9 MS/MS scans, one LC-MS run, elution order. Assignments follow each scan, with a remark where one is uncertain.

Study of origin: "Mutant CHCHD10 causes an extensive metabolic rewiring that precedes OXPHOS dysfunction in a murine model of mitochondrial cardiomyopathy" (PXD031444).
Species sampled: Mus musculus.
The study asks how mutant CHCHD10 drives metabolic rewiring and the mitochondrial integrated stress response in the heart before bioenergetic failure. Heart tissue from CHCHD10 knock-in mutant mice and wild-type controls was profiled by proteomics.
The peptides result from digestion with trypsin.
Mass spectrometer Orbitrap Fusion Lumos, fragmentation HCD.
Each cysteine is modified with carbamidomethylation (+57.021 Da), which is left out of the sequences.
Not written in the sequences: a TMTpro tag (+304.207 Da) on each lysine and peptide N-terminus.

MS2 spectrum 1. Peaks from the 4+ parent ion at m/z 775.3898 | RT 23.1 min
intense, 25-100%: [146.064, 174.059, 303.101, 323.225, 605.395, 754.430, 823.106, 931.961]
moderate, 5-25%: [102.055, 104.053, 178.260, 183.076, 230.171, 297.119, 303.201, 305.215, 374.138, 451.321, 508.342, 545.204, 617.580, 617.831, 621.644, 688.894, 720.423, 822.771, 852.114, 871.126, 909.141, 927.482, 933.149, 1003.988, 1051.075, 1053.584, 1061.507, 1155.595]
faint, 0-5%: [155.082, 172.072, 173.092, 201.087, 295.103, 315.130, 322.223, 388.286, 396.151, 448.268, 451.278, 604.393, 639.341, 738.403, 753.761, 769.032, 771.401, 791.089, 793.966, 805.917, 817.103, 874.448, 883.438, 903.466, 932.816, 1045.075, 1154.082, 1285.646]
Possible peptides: no confident match

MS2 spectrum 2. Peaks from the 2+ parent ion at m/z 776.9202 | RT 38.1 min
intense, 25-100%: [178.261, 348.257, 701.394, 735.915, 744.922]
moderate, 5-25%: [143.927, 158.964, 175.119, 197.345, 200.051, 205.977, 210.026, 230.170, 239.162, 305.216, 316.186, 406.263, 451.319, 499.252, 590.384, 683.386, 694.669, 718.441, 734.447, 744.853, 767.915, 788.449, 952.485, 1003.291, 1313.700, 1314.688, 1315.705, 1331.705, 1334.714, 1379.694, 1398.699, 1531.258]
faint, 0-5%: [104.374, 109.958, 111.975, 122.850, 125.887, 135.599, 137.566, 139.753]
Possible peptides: no peptide assigned

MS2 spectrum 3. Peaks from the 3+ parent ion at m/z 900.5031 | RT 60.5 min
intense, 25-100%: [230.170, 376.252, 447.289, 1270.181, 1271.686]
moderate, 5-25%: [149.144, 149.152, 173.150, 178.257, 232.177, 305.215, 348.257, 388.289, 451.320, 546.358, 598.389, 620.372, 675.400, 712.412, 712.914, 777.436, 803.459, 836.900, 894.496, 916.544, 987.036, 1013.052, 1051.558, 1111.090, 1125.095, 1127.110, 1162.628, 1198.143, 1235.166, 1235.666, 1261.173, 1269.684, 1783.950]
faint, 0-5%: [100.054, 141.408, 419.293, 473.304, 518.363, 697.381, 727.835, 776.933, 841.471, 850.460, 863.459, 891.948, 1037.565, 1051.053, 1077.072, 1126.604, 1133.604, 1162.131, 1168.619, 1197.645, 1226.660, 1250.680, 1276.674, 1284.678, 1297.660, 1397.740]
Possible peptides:
1) EFRSPPQEQINMLLNFK - long shot
Assigned peaks:
- whole tag, 305.215
- y(1), 451.320
- y(2), 598.389
- y(9)++, 712.914
- y(10)++, 777.436
- y(11)++, 841.471
- parent-H2O+++, 894.496
- b(15)++, 1051.558
- b(16)++, 1125.095
- y(16)++, 1133.604

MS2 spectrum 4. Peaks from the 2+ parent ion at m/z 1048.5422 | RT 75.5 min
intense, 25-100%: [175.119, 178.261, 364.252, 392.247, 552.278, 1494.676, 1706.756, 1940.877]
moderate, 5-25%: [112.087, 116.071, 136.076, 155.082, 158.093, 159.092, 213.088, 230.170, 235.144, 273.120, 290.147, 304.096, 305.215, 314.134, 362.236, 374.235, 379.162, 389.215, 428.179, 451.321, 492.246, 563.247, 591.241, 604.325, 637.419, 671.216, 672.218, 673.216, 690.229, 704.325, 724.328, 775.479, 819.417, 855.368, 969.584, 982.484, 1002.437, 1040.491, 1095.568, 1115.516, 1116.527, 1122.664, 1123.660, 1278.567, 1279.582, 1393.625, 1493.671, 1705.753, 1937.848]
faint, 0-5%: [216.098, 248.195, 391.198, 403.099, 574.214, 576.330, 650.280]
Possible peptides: unassigned

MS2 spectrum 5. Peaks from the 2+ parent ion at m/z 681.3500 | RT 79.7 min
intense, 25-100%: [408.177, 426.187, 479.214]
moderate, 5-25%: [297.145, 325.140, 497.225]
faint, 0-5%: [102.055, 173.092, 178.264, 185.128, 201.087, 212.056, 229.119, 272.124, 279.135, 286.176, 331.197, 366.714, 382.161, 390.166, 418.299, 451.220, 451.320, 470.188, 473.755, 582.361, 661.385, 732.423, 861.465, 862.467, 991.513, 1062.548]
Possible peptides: no reliable match

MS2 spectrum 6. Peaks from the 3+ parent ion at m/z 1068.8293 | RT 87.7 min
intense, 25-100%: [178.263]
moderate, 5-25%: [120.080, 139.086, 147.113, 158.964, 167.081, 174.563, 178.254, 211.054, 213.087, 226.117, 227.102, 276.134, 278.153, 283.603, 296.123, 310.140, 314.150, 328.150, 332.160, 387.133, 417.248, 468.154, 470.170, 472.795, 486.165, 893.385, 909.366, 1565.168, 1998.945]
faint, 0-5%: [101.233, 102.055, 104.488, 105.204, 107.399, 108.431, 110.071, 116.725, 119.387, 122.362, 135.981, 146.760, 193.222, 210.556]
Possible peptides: not identified

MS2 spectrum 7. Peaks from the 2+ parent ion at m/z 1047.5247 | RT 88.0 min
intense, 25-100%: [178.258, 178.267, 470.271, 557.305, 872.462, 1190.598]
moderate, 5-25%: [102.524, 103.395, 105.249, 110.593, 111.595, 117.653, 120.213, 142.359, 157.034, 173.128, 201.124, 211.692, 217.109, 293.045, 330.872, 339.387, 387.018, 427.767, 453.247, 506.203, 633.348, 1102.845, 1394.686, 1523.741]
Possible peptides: none found

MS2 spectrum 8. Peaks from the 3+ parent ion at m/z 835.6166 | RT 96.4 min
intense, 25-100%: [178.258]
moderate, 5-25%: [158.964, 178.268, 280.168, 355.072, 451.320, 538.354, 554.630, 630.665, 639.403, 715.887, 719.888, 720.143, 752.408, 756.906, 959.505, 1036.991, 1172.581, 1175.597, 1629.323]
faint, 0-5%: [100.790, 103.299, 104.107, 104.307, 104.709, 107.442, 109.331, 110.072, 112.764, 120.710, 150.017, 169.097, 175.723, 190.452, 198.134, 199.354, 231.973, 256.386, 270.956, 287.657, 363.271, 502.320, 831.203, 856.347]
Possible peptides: no confident match

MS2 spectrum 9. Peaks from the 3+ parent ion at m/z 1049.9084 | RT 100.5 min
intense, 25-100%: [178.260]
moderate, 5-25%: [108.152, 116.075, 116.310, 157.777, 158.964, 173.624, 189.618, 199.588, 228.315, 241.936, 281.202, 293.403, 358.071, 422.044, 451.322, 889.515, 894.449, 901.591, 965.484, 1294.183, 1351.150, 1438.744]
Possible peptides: none found